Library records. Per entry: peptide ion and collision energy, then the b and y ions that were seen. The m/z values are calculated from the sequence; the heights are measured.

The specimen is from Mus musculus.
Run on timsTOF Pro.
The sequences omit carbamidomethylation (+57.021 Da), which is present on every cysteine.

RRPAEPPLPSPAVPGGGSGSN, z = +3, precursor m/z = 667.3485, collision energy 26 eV
421.1678, int 67 <y5>
459.2694, int 100 <b8(2+)>
478.1892, int 59 <y6>
507.7958, int 9 <b9(2+)>
551.3118, int 42 <b10(2+)>
632.2634, int 55 <y8>
635.3568, int 65 <b12(2+)>
684.8910, int 94 <b13(2+)>
790.4388, int 67 <b16(2+)>
818.9495, int 50 <b17(2+)>
862.4656, int 44 <b18(2+)>
890.9763, int 89 <b19(2+)>
899.4218, int 68 <y11>
934.4923, int 60 <b20(2+)>
986.4537, int 68 <y12>
1083.5065, int 36 <y13>

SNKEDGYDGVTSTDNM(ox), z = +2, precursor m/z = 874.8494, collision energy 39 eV
330.1772, int 100 <b3>
395.1231, int 56 <y3>
496.1708, int 91 <y4>
574.2467, int 82 <b5>
583.2028, int 55 <y5>
631.2682, int 40 <b6>
684.2505, int 80 <y6>
783.3189, int 84 <y7>
794.3315, int 76 <b7>
840.3404, int 47 <y8>
909.3585, int 42 <b8>
955.3673, int 9 <y9>
966.3799, int 35 <b9>
1065.4484, int 53 <b10>

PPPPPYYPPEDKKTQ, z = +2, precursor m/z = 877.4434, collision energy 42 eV
376.2191, int 82 <y3>
389.2183, int 100 <b4>
504.3140, int 100 <y4>
619.3409, int 37 <y5>
812.3978, int 98 <b7>
845.4363, int 39 <y7>
942.4891, int 37 <y8>
1006.5033, int 82 <b9>

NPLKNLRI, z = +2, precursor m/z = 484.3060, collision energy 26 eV
325.1870, int 69 <b3>
401.2871, int 58 <y3>
453.2820, int 48 <b4>
515.3300, int 90 <y4>
567.3250, int 47 <b5>
643.4250, int 100 <y5>
756.5090, int 47 <y6>
836.5101, int 70 <b7>
853.5618, int 23 <y7>

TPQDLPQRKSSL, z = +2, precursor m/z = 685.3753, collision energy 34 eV
434.2609, int 41 <y4>
442.1932, int 100 <b4>
555.2773, int 66 <b5>
590.3621, int 63 <y5>
652.3301, int 45 <b6>
780.3887, int 37 <b7>
815.4734, int 63 <y7>
928.5574, int 59 <y8>
1043.5844, int 10 <y9>

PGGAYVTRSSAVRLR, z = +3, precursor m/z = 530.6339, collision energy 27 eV
446.2034, int 34 <b5>
488.7460, int 46 <b10(2+)>
523.3149, int 62 <y9(2+)>
524.2645, int 35 <b11(2+)>
572.8491, int 47 <y10(2+)>
654.3807, int 45 <y11(2+)>
689.8993, int 35 <y12(2+)>
708.3913, int 30 <b14(2+)>
718.4100, int 42 <y13(2+)>
746.9208, int 100 <y14(2+)>

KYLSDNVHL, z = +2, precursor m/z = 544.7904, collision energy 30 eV
368.2292, int 27 <y3>
405.2496, int 48 <b3>
482.2722, int 35 <y4>
492.2816, int 15 <b4>
597.2991, int 33 <y5>
607.3086, int 10 <b5>
684.3311, int 89 <y6>
721.3515, int 33 <b6>
797.4152, int 100 <y7>
820.4199, int 64 <b7>
960.4785, int 78 <y8>

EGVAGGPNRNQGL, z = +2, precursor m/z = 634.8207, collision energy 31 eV
357.1768, int 51 <b4>
414.1983, int 50 <b5>
587.3260, int 66 <y5>
682.3155, int 24 <b8>
798.4217, int 100 <y7>
838.4166, int 46 <b9>
855.4431, int 66 <y8>
912.4646, int 57 <y9>
952.4595, int 23 <b10>
983.5017, int 91 <y10>

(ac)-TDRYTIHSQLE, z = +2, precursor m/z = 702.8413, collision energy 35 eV
389.2031, int 70 <y3>
476.2351, int 98 <y4>
578.2569, int 57 <b4>
613.2940, int 100 <y5>
679.3046, int 67 <b5>
726.3781, int 38 <y6>
792.3887, int 62 <b6>
827.4258, int 88 <y7>
929.4476, int 90 <b7>
990.4891, int 73 <y8>
1016.4796, int 83 <b8>

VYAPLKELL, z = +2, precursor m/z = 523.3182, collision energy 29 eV
334.1761, int 36 <b3>
502.3235, int 37 <y4>
544.3130, int 13 <b5>
615.4076, int 24 <y5>
712.4603, int 100 <y6>
783.4975, int 63 <y7>
801.4505, int 34 <b7>
914.5346, int 5 <b8>
946.5608, int 5 <y8>

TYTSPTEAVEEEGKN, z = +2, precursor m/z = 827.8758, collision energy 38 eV
318.1772, int 37 <y3>
366.1660, int 47 <b3>
447.2198, int 35 <y4>
453.1980, int 30 <b4>
576.2624, int 100 <y5>
705.3050, int 62 <y6>
780.3410, int 19 <b7>
804.3734, int 53 <y7>
851.3781, int 47 <b8>
875.4105, int 36 <y8>
950.4465, int 51 <b9>
1004.4531, int 47 <y9>

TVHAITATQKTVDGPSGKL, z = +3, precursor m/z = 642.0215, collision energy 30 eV
409.2194, int 23 <b4>
623.3511, int 33 <b6>
673.3515, int 93 <y7>
758.4225, int 100 <y15(2+)>
772.4199, int 70 <y8>
793.9410, int 92 <y16(2+)>
795.4359, int 24 <b8>
804.4230, int 30 <b16(2+)>
862.4705, int 96 <y17(2+)>
873.4677, int 76 <y9>
896.9813, int 95 <b18(2+)>
912.0047, int 89 <y18(2+)>
1001.5626, int 42 <y10>

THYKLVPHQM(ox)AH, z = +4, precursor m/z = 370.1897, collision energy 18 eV
320.1370, int 58 <y5(2+)>
368.6634, int 100 <y6(2+)>
371.7159, int 34 <b6(2+)>
374.1493, int 17 <y3>
402.1772, int 27 <b3>
418.1976, int 76 <y7(2+)>
420.2423, int 54 <b7(2+)>
474.7396, int 37 <y8(2+)>
488.7718, int 45 <b8(2+)>
502.2079, int 22 <y4>
530.2722, int 49 <b4>
538.7871, int 52 <y9(2+)>
552.8011, int 37 <b9(2+)>
620.3188, int 42 <y10(2+)>
626.3188, int 31 <b10(2+)>
639.2668, int 29 <y5>
643.3562, int 6 <b5>
736.3195, int 25 <y6>
742.4246, int 23 <b6>
835.3879, int 20 <y7>
839.4774, int 33 <b7>